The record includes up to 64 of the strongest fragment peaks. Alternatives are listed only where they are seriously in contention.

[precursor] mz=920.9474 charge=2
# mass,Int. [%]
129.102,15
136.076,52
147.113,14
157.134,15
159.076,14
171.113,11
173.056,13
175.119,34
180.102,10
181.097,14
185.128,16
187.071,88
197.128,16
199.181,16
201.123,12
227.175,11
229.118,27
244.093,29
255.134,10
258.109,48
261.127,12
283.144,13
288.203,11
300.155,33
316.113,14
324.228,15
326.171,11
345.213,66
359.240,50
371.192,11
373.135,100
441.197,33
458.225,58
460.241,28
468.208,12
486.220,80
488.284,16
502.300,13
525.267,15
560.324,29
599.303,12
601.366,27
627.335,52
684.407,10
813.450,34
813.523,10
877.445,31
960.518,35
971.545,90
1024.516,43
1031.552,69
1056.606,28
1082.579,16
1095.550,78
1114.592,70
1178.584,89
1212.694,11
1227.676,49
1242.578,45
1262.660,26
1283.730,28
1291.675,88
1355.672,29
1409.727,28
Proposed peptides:
1. GEADIIM[Oxidation]AFEM[Oxidation]LEALR - 99%
Modifications: oxidation on M7 and oxidation on M11
Error: +3.0 ppm
Share of listed intensity explained: 55%
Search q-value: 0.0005
Source protein: Indolepyruvate ferredoxin oxidoreductase subunit beta (Cthe_0614, A3DD20)
Species: Acetivibrio thermocellus
Neutral mass: 1839.880 Da
Labelled peaks: {"y1+ +R": 175.119, "y2+ +L": 288.203, "y3+ +A": 359.240, "y4+ +E": 488.284, "y5+ +L": 601.366, "y7+ +EM[Oxidation]": 877.445, "y8+ +F": 1024.516, "y9+ +A": 1095.550, "y10+ +M[Oxidation]": 1242.578, "y11+ +I": 1355.672, "b2+ +GE": 187.071, "b3+ +A": 258.109, "b4+ +D": 373.135, "b5+ +I": 486.220, "b6+ +I": 599.303, "y6-CH4SO+": 684.407, "y7-CH4SO+": 813.450, "y8-CH4SO+": 960.518, "y9-CH4SO+": 1031.552, "y10-CH4SO+": 1178.584, "y11-CH4SO+": 1291.675, "b5-H2O+": 468.208, "a2+": 159.076, "a5+": 458.225, "internal-ADI": 300.155, "internal-EAD": 316.113}

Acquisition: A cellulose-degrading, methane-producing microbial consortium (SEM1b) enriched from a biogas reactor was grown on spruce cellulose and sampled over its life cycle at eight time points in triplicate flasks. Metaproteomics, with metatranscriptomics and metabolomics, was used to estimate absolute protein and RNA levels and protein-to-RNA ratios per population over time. Experimental condition: organism: SEM1b microbial consortium (Ruminiclostridium thermocellum, Coprothermobacter proteolyticus, Methanothermobacter thermautotrophicus and others); material: cells from culture; medium: spruce cellulose medium; time: 13 h. The digest was prepared with trypsin. Instrument: Q Exactive, HCD.